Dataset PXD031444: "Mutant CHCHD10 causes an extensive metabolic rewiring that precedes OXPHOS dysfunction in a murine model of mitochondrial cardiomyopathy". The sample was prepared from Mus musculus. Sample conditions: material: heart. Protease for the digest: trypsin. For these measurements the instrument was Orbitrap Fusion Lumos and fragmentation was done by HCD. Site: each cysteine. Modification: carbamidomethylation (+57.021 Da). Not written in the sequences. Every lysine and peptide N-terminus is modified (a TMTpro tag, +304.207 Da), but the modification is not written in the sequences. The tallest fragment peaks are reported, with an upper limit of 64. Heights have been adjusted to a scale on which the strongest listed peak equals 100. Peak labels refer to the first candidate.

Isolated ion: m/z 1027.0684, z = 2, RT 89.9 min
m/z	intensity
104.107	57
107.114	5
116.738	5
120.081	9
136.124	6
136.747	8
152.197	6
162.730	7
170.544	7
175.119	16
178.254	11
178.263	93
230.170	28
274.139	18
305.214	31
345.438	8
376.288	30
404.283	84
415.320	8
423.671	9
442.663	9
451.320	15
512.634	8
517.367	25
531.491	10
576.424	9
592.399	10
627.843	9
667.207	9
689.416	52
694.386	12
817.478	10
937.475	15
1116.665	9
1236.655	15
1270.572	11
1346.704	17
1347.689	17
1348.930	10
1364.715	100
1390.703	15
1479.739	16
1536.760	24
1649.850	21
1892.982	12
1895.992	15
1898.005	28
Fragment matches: 175.12 y1, 694.39 y6, 937.48 y8, 1236.66 y11, 1364.72 y12, 1479.74 y13, 1536.76 y14, 1649.85 y15, 404.28 b1, 517.37 b2, 689.42 b4, 817.48 b5, 1116.67 b8, 1346.70 y12-H2O, 1347.69 y12-NH3, 376.29 a1, 120.08 imm(F), 305.21 whole tag
Sequence: VIGN(deam)QSLVNELTFSAR
Conf.: 99%
Mods: deamidation on N4 | Formula: C84[13C]7H150N22[15N]2O29 | Theoretical neutral mass: 2052.1176 Da | Error: +2.3 ppm | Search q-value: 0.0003 | From protein: Delta(3,5)-Delta(2,4)-dienoyl-CoA isomerase, mitochondrial (Ech1, O35459)